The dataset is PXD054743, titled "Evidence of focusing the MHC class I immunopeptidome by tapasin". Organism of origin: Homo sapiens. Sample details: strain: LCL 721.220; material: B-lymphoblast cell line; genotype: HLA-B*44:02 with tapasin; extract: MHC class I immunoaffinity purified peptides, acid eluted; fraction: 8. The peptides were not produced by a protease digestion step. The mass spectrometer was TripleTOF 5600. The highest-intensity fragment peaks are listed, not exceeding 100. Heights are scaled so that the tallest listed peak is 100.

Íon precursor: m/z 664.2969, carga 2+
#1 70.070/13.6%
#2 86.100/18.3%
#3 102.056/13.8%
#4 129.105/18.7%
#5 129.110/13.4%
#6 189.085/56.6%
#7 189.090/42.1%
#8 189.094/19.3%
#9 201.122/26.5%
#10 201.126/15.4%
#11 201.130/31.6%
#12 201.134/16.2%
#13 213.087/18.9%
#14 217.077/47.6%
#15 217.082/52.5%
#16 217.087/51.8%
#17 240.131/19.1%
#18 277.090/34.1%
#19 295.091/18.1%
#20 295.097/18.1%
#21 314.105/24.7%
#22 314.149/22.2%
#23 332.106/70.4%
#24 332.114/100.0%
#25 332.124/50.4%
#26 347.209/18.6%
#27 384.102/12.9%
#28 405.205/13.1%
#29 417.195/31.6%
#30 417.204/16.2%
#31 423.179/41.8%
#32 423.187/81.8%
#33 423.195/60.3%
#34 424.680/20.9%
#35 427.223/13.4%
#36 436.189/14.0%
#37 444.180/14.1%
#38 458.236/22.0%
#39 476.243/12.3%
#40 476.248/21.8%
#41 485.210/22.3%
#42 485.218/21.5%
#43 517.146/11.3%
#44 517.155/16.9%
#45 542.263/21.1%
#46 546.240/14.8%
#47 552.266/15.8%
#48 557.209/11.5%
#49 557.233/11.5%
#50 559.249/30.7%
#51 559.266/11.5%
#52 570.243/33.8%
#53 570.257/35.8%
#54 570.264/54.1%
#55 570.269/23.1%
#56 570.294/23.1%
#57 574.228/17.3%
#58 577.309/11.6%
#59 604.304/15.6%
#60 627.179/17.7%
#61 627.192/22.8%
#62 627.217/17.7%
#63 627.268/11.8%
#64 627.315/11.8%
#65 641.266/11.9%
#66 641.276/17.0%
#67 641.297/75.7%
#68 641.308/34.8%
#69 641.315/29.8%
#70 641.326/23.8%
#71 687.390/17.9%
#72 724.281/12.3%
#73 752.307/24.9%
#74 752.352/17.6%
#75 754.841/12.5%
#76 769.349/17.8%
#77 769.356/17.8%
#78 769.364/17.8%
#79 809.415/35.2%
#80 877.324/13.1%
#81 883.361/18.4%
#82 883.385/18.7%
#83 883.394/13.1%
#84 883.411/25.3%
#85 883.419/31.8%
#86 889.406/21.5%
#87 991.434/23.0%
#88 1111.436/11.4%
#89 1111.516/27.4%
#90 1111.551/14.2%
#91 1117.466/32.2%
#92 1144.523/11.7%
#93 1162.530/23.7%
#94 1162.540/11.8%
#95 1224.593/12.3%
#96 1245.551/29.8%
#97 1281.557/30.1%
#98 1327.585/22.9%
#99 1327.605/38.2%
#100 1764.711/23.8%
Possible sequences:
* SEDLNQAFKEM[+15.9949] - very high, 99%
PTMs: oxidation on M11
Chemical formula: C55H86N14O22S
Calculated monoisotopic mass: 1326.5762 Da
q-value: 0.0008
Organism: Homo sapiens
Observed mass: 1326.579 Da
Marked peaks: 295.097: y2 | 423.187: y3 | 570.257: y4 | 641.297: y5 | 769.356: y6 | 883.394: y7 | 1111.516: y9 | 217.082: b2 | 332.106: b3 | 1162.540: b10 | 277.090: y2-18 | 1144.523: b10-18 | 189.085: a2 | 1327.585: precursor | 314.149: int. NQA | 347.209: int. AFK | 476.248: int. AFKE | 102.056: imm. E